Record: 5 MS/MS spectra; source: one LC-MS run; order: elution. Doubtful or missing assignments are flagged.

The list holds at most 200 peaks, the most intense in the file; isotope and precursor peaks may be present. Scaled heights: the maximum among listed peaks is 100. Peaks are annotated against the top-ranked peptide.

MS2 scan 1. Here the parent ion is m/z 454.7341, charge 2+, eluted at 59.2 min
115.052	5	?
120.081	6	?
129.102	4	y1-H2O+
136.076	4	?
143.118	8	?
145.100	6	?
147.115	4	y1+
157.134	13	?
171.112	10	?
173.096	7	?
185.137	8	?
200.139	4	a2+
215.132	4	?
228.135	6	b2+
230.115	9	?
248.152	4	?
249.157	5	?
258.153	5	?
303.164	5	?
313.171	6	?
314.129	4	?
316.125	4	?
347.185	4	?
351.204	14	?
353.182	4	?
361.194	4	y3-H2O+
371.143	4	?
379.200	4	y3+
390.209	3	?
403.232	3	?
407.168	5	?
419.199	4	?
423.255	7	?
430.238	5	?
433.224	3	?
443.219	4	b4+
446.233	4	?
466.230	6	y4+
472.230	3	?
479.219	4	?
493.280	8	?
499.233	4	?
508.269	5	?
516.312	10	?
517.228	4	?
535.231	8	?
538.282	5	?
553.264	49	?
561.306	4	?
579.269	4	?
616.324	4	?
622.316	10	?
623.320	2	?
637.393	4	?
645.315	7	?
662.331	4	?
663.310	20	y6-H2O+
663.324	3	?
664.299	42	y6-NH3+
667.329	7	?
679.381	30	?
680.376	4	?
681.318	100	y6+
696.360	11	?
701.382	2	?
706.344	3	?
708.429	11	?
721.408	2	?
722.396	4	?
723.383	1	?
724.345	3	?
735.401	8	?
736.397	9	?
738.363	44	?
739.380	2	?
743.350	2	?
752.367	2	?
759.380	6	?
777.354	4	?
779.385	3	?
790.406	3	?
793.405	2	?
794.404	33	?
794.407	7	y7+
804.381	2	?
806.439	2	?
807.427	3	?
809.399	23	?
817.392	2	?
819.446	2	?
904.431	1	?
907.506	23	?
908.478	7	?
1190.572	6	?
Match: NLTNSTMK, 35%

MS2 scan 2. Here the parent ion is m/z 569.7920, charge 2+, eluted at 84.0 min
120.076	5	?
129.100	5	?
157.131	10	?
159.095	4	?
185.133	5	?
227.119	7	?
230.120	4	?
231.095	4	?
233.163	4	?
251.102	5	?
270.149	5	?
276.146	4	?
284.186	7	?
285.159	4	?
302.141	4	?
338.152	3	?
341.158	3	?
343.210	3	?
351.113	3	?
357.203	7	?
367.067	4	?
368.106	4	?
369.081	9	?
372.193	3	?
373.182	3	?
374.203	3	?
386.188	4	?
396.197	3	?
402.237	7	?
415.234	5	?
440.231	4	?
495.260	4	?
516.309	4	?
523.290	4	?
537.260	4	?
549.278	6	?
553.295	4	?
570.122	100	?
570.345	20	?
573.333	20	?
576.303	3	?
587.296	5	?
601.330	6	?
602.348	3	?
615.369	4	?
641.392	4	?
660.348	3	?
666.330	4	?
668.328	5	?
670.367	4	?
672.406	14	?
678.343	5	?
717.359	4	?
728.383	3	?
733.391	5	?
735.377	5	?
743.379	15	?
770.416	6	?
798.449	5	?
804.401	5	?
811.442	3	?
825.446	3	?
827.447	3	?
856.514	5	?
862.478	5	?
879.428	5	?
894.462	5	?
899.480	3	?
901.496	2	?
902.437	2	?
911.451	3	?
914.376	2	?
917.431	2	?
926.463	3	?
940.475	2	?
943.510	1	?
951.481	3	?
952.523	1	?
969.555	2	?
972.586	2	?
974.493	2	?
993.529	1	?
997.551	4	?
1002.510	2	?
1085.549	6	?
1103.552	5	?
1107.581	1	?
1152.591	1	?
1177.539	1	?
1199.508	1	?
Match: no reliable match

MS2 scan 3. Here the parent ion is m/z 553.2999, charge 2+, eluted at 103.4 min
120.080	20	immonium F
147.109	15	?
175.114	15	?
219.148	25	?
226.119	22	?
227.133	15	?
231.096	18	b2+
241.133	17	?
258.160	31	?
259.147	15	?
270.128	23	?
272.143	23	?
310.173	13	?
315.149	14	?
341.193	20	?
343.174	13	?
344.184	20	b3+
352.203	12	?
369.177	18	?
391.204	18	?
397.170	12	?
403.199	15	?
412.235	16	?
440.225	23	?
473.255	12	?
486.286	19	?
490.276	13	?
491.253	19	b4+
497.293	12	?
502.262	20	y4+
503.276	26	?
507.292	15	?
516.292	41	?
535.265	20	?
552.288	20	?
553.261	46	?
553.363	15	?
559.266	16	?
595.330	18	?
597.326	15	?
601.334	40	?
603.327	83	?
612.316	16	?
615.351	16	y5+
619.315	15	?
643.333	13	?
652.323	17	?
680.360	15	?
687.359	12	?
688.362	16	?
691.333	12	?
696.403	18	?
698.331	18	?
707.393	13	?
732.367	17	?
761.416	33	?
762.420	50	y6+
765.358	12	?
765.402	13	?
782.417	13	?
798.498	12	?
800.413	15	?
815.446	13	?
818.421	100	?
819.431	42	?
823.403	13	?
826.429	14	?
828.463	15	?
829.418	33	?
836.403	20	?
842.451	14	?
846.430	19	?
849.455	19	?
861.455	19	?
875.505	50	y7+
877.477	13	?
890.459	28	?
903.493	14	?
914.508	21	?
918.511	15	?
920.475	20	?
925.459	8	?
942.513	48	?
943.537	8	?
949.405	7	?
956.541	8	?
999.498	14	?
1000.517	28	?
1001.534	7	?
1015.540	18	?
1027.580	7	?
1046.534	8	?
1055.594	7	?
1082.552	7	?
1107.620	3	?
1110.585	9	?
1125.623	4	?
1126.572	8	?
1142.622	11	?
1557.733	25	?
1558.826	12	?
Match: TELFLETPR, 55%

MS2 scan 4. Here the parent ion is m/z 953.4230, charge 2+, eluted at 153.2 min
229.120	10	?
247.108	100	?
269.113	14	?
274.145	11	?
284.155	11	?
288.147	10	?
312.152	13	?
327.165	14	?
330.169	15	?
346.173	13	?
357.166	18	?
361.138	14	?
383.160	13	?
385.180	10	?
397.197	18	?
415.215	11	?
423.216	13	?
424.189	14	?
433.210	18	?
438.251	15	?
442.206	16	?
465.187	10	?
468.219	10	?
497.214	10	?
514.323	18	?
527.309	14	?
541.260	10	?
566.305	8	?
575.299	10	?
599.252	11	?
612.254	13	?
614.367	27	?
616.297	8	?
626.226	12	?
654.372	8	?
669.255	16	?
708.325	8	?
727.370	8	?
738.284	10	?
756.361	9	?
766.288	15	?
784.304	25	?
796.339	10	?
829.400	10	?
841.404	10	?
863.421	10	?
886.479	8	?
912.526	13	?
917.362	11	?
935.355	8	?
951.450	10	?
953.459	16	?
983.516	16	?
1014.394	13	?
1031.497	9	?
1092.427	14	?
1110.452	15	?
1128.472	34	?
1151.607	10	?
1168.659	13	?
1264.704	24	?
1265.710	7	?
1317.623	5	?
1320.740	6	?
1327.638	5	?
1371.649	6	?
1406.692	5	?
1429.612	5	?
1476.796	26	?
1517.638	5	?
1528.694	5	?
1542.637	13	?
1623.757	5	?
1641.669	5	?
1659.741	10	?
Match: none found

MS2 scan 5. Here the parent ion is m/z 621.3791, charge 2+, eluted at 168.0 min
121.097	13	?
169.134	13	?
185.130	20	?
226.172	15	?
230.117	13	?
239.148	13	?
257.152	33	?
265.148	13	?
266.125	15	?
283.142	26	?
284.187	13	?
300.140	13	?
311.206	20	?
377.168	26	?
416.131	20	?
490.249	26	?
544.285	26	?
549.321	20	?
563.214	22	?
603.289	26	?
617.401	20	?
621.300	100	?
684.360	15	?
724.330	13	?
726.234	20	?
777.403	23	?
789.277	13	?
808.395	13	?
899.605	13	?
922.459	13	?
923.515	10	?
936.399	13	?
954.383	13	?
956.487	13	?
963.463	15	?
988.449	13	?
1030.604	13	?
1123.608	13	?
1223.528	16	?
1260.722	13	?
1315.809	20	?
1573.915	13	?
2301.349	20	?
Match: unidentified

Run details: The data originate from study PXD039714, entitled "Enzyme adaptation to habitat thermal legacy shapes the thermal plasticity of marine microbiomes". Experimental condition: organism: marine sediment microbial community; material: marine sediment proteome. The protease here was trypsin. Source instrument: TripleTOF 5600.